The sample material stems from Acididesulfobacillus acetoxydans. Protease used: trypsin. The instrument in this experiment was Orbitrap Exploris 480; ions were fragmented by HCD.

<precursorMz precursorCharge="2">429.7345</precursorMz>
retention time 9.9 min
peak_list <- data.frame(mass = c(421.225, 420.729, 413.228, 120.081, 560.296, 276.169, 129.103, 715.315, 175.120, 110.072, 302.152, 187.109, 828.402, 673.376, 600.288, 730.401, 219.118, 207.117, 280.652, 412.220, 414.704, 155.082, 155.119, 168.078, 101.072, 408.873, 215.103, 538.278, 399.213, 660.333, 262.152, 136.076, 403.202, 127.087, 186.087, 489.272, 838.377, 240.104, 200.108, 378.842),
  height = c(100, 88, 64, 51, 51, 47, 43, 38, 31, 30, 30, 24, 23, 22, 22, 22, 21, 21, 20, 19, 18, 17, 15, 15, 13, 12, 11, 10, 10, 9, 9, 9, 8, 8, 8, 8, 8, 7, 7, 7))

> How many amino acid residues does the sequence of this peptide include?
Its length is 7 residues.

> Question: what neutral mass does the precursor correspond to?
857.454 Da, from (m/z − 1.00728) × 2.

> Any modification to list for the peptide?
No reportable modification.

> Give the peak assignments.
- y1 +R, 175.12
- y2 +T, 276.17
- y3 +H, 413.23
- y4 +F, 560.30
- y4^2, 280.65
- y5 +L, 673.38
- y6 +G, 730.40
- b2 +QG, 186.09
- b2-H2O, 168.08
- a1, 101.07
- parent-H2O^2, 420.73
- parent-NH3^2, 421.23
- imm. H, 110.07
- imm. F, 120.08

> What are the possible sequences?
QGLFHTR [firm]
Another precursor seems to contribute: M(ox)VDVLDSNHSR [z=3] - y2 262.15, y3 399.21, y5 600.29, y6 715.32, y7 828.40